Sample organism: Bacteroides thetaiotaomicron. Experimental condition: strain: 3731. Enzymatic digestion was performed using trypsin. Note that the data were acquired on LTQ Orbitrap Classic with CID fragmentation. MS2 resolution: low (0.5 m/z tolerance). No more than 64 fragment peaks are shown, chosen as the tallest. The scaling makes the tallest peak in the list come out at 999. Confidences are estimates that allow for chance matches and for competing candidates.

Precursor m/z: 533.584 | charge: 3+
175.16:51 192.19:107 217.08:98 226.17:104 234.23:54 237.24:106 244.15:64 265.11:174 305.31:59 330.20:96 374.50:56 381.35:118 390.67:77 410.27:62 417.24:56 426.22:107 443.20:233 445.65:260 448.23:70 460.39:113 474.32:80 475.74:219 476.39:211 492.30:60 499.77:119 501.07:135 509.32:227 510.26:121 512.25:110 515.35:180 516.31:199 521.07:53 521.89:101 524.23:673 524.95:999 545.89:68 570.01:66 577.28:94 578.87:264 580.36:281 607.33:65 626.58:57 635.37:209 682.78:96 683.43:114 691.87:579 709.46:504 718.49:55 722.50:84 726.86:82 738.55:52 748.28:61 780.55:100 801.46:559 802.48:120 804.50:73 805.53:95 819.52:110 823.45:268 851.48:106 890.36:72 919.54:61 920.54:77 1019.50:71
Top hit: SELISAM[Oxidation]AAEAQM[Oxidation]SK, 0.99
Modified residues: oxidation on M7 and oxidation on M13; Elemental formula: C64H111N17O26S2; Matched intensity: 49%; Bond coverage: 12 of 14; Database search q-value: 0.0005; Protein: DNA-binding protein HU-beta (hupB, A0A0P0EZV0); Location: 4-18; Organism: Bacteroides thetaiotaomicron; Precursor neutral mass: 1597.730 Da
Peaks accounted for: 234.23 y2, 381.35 y3, 509.32 y4, 580.36 y5, 709.46 y6, 780.55 y7, 390.67 y7^2, 851.48 y8, 426.22 y8^2, 499.77 y9^2, 578.87 y11^2, 635.37 y12^2, 691.87 y13^2, 217.08 b2, 330.20 b3, 443.20 b4, 748.28 b7, 819.52 b8, 410.27 b8^2, 890.36 b9, 445.65 b9^2, 1019.50 b10, 545.89 b11^2, 726.86 b14^2, 492.30 y4-17, 417.24 y8-18^2, 570.01 y11-18^2, 512.25 b5-18, 801.46 b8-18, 802.48 b8-18 iso1